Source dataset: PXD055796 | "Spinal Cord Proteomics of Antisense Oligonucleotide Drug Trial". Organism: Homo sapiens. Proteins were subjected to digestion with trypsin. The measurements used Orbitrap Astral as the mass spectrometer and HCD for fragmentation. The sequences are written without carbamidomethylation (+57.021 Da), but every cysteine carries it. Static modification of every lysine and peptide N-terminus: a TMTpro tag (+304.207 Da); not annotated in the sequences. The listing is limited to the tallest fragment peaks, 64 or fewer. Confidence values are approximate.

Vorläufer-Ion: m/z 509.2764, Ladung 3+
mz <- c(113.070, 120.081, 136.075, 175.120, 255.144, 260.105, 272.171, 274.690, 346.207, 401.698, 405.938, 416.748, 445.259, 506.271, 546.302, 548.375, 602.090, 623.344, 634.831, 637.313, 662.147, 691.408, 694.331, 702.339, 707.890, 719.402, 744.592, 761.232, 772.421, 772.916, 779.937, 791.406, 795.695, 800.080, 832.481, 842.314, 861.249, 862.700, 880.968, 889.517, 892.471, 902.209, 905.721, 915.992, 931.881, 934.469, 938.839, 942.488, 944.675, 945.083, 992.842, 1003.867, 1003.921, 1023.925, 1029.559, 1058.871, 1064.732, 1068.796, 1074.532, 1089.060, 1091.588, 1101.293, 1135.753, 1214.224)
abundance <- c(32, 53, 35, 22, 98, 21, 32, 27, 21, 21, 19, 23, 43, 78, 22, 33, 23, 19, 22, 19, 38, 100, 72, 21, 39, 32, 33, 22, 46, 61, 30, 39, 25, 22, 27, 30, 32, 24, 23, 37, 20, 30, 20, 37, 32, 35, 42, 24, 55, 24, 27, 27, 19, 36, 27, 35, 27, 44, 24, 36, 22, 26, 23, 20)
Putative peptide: FD(-h2o)GILGMAYPR
ID confidence: 85%
Modified residues: dehydration on D2
Monoisotopic mass: 1524.8084 Da
Precursor error: -0.6 ppm
Bonds covered: 8 of 10
Organism: Homo sapiens
Neutral mass: 1524.807 Da
Order not fixed by the main ion series: D2-I4
Fragment assignments:
120.081  immonium F
136.075  immonium Y
175.120  y(1)
255.144  y(2)-NH3
260.105  internal GMA
272.171  y(2)
506.271  y(4)
637.313  y(5)
691.408  a(4)
694.331  y(6)
719.402  b(4)
832.481  b(5)
889.517  b(6)
1074.532  y(10)
1091.588  b(8)